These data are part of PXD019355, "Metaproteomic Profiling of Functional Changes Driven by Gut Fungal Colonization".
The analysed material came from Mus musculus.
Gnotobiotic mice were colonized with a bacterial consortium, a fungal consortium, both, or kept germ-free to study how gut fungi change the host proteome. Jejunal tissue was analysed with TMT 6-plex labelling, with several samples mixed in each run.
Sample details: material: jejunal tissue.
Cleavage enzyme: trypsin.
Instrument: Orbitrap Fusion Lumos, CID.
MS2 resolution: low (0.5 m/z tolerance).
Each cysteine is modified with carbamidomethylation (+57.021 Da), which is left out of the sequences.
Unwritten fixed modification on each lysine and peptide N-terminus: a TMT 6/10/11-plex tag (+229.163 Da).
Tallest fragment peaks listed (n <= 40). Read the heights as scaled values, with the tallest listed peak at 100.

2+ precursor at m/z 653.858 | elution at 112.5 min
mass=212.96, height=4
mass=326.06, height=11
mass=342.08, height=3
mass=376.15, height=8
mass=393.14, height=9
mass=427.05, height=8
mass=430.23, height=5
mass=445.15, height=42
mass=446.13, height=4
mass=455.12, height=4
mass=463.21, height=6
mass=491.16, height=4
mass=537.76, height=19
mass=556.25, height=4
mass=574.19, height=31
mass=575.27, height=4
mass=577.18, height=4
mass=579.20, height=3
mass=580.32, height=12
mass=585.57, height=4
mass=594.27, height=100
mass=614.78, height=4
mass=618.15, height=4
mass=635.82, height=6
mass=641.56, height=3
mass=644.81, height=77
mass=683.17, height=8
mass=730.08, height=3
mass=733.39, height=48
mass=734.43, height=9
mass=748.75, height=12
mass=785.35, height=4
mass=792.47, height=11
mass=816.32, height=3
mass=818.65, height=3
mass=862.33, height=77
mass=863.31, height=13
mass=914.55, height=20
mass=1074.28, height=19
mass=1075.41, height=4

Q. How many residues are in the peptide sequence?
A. Number of residues: 10.

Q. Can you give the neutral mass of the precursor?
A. 1305.701 Da, from (m/z − 1.00728) × 2.

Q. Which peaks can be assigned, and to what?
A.
* 430.23 = b(2)+
* 445.15 = y(4)+
* 446.13 = y(4)+ M+1
* 556.25 = y(5)-H2O+
* 574.19 = y(5)+
* 575.27 = y(5)+ M+1
* 577.18 = b(3)+
* 644.81 = precursor-H2O++
* 733.39 = b(5)+
* 734.43 = b(5)+ M+1
* 862.33 = b(6)+
* 863.31 = b(6)+ M+1

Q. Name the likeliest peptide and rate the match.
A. TVFGVEPDLT, probability 99%

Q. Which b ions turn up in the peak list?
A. b2, b3, b5 and b6.

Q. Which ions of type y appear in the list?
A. y4 and y5.

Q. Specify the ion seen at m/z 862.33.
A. m/z 862.33: b(6)+, the first 6 residues (TVFGVE), charge 1+.